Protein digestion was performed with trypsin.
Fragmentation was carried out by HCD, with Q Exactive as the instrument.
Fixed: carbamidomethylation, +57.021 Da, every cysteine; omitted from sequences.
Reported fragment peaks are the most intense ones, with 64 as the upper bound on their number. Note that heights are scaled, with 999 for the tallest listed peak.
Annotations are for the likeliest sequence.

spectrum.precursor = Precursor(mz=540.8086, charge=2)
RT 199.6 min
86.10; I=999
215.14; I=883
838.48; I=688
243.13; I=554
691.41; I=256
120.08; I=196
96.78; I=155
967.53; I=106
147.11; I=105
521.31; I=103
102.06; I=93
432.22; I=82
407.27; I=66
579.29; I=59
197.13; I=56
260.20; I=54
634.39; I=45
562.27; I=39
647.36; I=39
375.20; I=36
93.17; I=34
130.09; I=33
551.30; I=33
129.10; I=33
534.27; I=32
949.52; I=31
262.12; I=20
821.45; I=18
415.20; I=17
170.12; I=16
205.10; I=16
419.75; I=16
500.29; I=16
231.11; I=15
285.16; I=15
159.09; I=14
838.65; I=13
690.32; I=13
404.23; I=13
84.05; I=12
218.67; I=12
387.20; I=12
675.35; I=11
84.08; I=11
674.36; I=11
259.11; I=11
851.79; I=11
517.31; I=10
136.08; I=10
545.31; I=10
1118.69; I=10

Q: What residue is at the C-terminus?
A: Lysine (K)

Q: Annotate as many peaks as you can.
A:
84.05 → imm E-H2O
84.08 → imm K-NH3
86.10 → imm L/I
102.06 → imm E
120.08 → imm F
129.10 → y1-H2O
130.09 → y1-NH3
147.11 → y1
205.10 → int. FG
215.14 → a2
243.13 → b2
260.20 → y2
262.12 → int. NF
285.16 → int. GLN
375.20 → int. LNF
407.27 → y3
419.75 → y7^2+
432.22 → int. FGLN
521.31 → y4
634.39 → y5
691.41 → y6
821.45 → y7-NH3
838.48 → y7
949.52 → y8-H2O
967.53 → y8

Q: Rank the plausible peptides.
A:
1. LEFGLNFLK (confidence 0.99)

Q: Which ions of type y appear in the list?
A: y1, y2, y3, y4, y5, y6, y7 and y8.

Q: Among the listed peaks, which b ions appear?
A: b2.